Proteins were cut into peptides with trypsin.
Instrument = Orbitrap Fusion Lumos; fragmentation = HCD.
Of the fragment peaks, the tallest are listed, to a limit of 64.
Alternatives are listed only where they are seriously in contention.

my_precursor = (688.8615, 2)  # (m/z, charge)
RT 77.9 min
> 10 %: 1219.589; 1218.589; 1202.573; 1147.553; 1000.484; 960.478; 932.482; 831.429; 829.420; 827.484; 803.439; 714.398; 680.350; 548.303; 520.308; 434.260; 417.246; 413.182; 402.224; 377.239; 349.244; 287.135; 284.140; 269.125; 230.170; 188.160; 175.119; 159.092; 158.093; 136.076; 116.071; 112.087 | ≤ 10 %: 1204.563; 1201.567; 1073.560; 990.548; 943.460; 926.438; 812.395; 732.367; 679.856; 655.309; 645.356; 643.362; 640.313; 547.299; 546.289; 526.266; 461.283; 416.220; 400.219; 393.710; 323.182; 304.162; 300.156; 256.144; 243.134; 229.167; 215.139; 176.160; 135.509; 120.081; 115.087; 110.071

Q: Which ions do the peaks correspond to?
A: 175.119 = y1, 304.162 = y2, 417.246 = y3, 546.289 = y4, 732.367 = y5, 829.420 = y6, 943.460 = y7, 1000.484 = y8, 377.239 = b1, 434.260 = b2, 548.303 = b3, 645.356 = b4, 831.429 = b5, 960.478 = b6, 1073.560 = b7, 158.093 = y1-17, 287.135 = y2-17, 400.219 = y3-17, 812.395 = y6-17, 926.438 = y7-17, 349.244 = a1, 520.308 = a3, 803.439 = a5, 932.482 = a6, 679.856 = p-18^2, 680.350 = p-17^2, 215.139 = EL-28 internal, 243.134 = EL internal, 256.144 = PW-28 internal, 269.125 = GNP internal, 284.140 = PW internal, 413.182 = PWE internal, 526.266 = PWEL internal, 655.309 = PWELE internal, 112.087 = immonium R-17, 120.081 = immonium F, 159.092 = immonium W, 230.170 = intact tag

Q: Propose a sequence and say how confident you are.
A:
  [+229.1629]-FGNPWELER | 0.99

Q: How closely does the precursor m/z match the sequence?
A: The expected m/z is 688.8616, making the error -0.2 ppm.